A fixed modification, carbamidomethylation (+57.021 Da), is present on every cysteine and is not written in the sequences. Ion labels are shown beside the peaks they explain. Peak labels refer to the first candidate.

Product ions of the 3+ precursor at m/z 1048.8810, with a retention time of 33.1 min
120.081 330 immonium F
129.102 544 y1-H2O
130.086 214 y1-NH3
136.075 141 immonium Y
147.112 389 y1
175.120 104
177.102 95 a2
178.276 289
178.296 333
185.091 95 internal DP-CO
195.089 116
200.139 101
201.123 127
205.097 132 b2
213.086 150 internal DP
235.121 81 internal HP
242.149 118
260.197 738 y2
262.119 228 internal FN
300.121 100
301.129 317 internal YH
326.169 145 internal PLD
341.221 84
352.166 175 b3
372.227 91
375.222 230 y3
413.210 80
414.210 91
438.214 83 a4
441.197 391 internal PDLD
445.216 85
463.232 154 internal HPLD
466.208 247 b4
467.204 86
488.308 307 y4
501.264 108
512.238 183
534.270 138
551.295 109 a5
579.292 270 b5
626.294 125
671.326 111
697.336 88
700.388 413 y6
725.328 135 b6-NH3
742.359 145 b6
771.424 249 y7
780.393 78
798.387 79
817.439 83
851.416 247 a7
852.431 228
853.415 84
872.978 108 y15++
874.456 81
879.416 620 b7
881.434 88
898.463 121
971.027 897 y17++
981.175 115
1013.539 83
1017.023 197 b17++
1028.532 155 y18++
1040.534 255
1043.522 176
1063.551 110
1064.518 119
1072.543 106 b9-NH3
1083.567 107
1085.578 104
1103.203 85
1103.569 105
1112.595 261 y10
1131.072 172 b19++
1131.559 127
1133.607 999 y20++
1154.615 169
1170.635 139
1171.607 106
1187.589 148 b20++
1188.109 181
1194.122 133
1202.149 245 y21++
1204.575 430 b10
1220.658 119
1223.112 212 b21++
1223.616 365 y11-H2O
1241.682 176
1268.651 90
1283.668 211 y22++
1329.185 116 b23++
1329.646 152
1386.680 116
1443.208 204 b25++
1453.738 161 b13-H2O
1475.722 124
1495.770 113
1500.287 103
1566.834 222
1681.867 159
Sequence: GFFNIYHPLDPVAYRLEPMIAPDLDLK [99%]
Modifications: none
Molecular formula: C149H222N34O39S
Mass error: +1.8 ppm
Protein match: SEC23-interacting protein (Sec23ip, Q6NZC7)
Location: 814-840
Observed mass: 3143.621 Da
Stretches of unproven order: G1-F2, P8-L9, P11-V12, A13-E17, P18-M19, P22-D23

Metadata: Sample source (organism): Mus musculus. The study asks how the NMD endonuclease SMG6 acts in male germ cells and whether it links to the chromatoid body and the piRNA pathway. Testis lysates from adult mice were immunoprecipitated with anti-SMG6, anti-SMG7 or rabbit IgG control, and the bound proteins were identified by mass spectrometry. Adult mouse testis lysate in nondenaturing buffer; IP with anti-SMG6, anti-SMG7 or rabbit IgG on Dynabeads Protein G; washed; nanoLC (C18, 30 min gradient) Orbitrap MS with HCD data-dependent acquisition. The sample: material: chromatoid body from testis; genotype: Smg6 germ-cell conditional knockout (Ngn3-Cre); extract: DDX4 immunoprecipitation (chromatoid body isolation). The peptides come from proteins digested with trypsin. Fragmentation: HCD; instrument: LTQ Orbitrap Elite.